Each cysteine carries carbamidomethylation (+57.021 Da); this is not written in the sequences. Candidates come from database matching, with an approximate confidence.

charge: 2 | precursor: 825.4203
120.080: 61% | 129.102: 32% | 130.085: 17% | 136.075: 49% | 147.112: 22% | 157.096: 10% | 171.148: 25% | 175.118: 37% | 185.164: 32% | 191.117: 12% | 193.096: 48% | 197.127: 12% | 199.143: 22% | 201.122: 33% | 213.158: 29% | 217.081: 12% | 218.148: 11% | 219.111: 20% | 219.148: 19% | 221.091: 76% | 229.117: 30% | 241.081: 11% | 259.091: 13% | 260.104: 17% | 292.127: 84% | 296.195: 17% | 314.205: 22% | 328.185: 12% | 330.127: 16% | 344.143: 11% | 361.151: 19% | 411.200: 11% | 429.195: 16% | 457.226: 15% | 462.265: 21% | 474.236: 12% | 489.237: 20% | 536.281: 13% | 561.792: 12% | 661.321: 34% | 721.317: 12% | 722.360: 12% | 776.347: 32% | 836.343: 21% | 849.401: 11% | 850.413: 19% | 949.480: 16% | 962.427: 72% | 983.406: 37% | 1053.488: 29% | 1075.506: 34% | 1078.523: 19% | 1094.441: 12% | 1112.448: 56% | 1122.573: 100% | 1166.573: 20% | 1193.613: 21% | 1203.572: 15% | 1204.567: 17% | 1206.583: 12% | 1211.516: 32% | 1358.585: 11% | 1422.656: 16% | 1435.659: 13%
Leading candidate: VVEEAPSTFLDSVTR (90%)
Formula: C72H116N18O26; Monoisotopic mass: 1648.8308 Da; Precursor mass error: -2.9 ppm; Matched intensity: 22%; Bonds covered: 6 of 14; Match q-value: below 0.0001; Observed mass: 1648.826 Da; Residues the ladder does not order: P6-D11, S12-T14
Peaks accounted for: F immonium at 120.080 | a2 at 171.148 | y1 at 175.118 | b2 at 199.143 | b3 at 328.185 | internal-EEA at 330.127 | internal-VEEA at 429.195 | b4 at 457.226 | y4 at 462.265 | y10++ at 561.792 | y10 at 1122.573 | y11 at 1193.613
Likely also present: GYAFVEFDCDEVAK, charge 2, m/z 825.36; its peaks: y1 at 147.112 | y2 at 218.148 | b2 at 221.091 | b3 at 292.127 | y6 at 721.317 | y7 at 836.343 | y8 at 983.406 | y9 at 1112.448 | y10 at 1211.516 | y11 at 1358.585

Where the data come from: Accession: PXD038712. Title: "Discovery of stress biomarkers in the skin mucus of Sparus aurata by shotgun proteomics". Sample species: Sparus aurata. Experimental condition: material: skin mucus; treatment: repeated net-handling. The digesting enzyme was trypsin. Spectra from Q Exactive.